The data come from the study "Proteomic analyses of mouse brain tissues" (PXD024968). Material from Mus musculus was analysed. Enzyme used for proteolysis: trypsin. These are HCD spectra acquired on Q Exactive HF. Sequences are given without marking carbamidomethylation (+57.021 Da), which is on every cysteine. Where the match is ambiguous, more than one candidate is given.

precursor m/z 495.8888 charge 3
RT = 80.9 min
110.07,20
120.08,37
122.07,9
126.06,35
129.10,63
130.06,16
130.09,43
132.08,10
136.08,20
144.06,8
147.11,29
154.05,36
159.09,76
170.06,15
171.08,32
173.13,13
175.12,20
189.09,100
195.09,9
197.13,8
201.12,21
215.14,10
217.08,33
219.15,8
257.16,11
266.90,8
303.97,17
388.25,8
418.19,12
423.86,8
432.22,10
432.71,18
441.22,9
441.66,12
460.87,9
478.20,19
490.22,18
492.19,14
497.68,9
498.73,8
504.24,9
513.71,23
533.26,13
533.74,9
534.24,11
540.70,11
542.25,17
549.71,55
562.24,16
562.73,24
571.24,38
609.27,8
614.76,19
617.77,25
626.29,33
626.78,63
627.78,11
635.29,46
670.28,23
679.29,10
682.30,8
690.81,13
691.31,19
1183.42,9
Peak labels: 129.10 y1-18, 130.09 y1-17, 147.11 y1, 159.09 imm. W, 189.09 a2, 217.08 b2, 257.16 y2-18, 388.25 y3, 423.86 y10^3, 490.22 precursor-17^3, 498.73 y8^2, 533.26 y9-18^2, 533.74 y9-17^2, 534.24 y9-17^2 isotope, 542.25 y9^2, 626.29 y10-18^2, 626.78 y10-17^2, 635.29 y10^2, 690.81 y11-18^2, 691.31 y11-17^2
Proposed peptide: SEWSDLLNDLQK with a calcium ion in place of two protons (+37.947 Da) (unlocalised)
P(correct): 40%